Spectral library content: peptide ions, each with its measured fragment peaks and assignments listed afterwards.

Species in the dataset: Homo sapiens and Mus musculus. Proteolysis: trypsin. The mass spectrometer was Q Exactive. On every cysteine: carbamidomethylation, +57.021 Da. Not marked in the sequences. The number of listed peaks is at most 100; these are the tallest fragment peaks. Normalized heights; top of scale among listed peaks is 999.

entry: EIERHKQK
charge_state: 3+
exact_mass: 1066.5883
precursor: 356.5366
mass_to_charge: [74.047, 84.045, 84.081, 85.065, 85.102, 86.097, 90.948, 91.058, 92.057, 93.055, 101.071, 101.108, 102.055, 105.034, 110.071, 112.087, 129.066, 129.102, 130.050, 130.086, 147.076, 147.113, 161.096, 175.112, 177.091, 181.966, 193.965, 197.128, 199.977, 211.977, 215.139, 225.123, 225.992, 229.030, 229.987, 232.018, 238.998, 239.150, 240.134, 244.002, 246.034, 249.185, 257.160, 258.144, 259.042, 260.050, 264.045, 273.056, 274.064, 275.171, 277.052, 278.058, 284.670, 285.009, 286.010, 287.007, 287.073, 291.067, 302.096, 304.020, 310.169, 320.107, 329.522, 329.851, 331.181, 338.855, 339.712, 340.200, 344.529, 344.859, 348.717, 350.533, 359.029, 374.081, 375.077, 379.208, 386.716, 387.207, 388.214, 395.719, 396.215, 403.265, 404.230, 404.726, 413.239, 443.239, 443.731, 452.244, 452.737, 460.758, 461.248, 469.783, 470.277, 510.269, 551.304, 647.328, 664.357, 679.358, 775.415, 793.441]
intensity: [23, 152, 590, 19, 155, 103, 24, 312, 37, 31, 44, 22, 201, 41, 96, 29, 82, 363, 27, 93, 34, 100, 60, 20, 107, 28, 22, 243, 25, 871, 145, 45, 32, 20, 999, 21, 32, 34, 55, 20, 53, 490, 39, 63, 21, 43, 23, 80, 21, 46, 21, 21, 22, 167, 286, 157, 32, 36, 221, 24, 136, 56, 20, 30, 27, 108, 22, 39, 150, 262, 63, 650, 75, 46, 44, 28, 23, 20, 198, 71, 38, 29, 56, 76, 151, 23, 45, 109, 75, 21, 183, 58, 24, 76, 33, 44, 21, 19, 38, 23]
annotation: [null, "immonium E-H2O", "immonium K-NH3", null, null, "immonium L/I", null, null, null, null, "immonium Q", "immonium K", "a1", null, "immonium H", "immonium R-NH3", null, "y1-H2O", null, "y1-NH3", null, "y1", null, null, null, null, null, null, null, null, "a2", "b2-H2O", null, null, null, null, null, null, null, null, null, null, "y2-H2O", "y2-NH3", null, null, null, null, null, "y2", null, null, null, null, null, null, null, null, null, null, null, null, null, null, null, null, null, "y5-NH3++", null, null, "y5++", "precursor-H2O+++", null, null, null, null, null, null, "b6-H2O++", null, null, "y3", "y6-H2O++", "y6-NH3++", "y6++", null, null, "b7-H2O++", "b7-NH3++", null, "b7++", "y7++", null, "b4-H2O", "ERHK internal", "b5-H2O", null, null, "b6-H2O", null]
Est. probability: 99%

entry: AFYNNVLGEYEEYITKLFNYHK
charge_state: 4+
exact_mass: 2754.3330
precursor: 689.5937
mass_to_charge: [189.998, 191.117, 192.998, 195.014, 201.123, 203.019, 205.034, 210.025, 211.009, 212.021, 212.102, 215.138, 219.112, 226.986, 229.093, 244.090, 259.090, 265.117, 273.688, 278.113, 283.993, 284.169, 293.112, 323.981, 328.159, 341.994, 392.155, 422.156, 495.261, 535.986, 561.273, 565.236, 582.833, 610.263, 663.861, 670.334, 672.103, 687.357, 692.302, 703.385, 708.346, 709.337, 710.330, 718.377, 728.376, 741.716, 750.401, 784.406, 792.904, 793.411, 821.427, 846.146, 865.431, 867.446, 870.110, 874.437, 938.964, 949.505, 967.461, 1024.010, 1024.506, 1050.571, 1163.650, 1164.682, 1168.581, 1326.707, 1568.367]
intensity: [82, 271, 84, 281, 86, 108, 85, 999, 238, 58, 69, 75, 70, 52, 87, 57, 55, 125, 50, 70, 50, 115, 157, 68, 99, 154, 94, 87, 78, 103, 60, 75, 68, 226, 73, 71, 85, 61, 77, 77, 145, 225, 90, 59, 100, 80, 62, 121, 126, 176, 186, 195, 105, 96, 62, 194, 82, 103, 370, 97, 296, 236, 130, 77, 69, 107, 70]
annotation: [null, "a2", null, null, null, null, null, null, null, null, null, null, "b2", null, null, null, null, null, null, null, null, "y2", null, null, "NNV internal", null, "YNN internal", "EYE internal", null, null, "y4", null, null, "b5", "y10++", null, null, null, "b6-NH3", null, "y5", "b6", null, null, "y11++", null, null, "y12-NH3++", "y12++", "y12++ 13C", "y6", null, "y13-H2O++", null, null, "y13++", "y14++", null, "y15++", "y16++", "b17++", "y8", "y9", null, null, "y10", null]
Est. probability: 99%

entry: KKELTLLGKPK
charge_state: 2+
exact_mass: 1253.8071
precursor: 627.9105
mass_to_charge: [97.505, 110.072, 129.102, 130.086, 136.076, 147.112, 167.056, 173.129, 175.119, 185.164, 213.159, 215.140, 221.872, 239.095, 240.094, 240.171, 241.092, 244.165, 253.986, 257.196, 271.998, 272.172, 297.099, 301.057, 355.067, 415.244, 429.277, 511.348, 522.289, 542.368, 549.281, 563.864, 566.330, 571.826, 606.066, 618.796, 618.894, 701.382, 728.400, 750.441, 775.912, 778.057, 826.533, 862.393, 863.392, 881.488, 883.566, 944.501, 998.622, 1011.657, 1043.570, 1126.704]
intensity: [189, 88, 999, 92, 89, 129, 66, 168, 141, 243, 242, 49, 55, 54, 53, 61, 63, 410, 729, 99, 139, 477, 49, 51, 57, 61, 57, 43, 184, 63, 68, 101, 91, 63, 49, 70, 129, 207, 45, 72, 69, 60, 63, 67, 67, 72, 72, 211, 185, 88, 252, 83]
annotation: [null, null, "y1-H2O", "y1-NH3", null, "y1", null, null, null, null, null, null, null, null, null, "b2-NH3", null, "y2", null, "b2", null, null, null, null, null, null, "y4", null, null, "y5", null, "y10++", null, null, null, null, "precursor-H2O++", null, null, null, null, null, "b7", null, null, null, "b8", null, "y9", "b9", null, "y10"]
Est. probability: 99%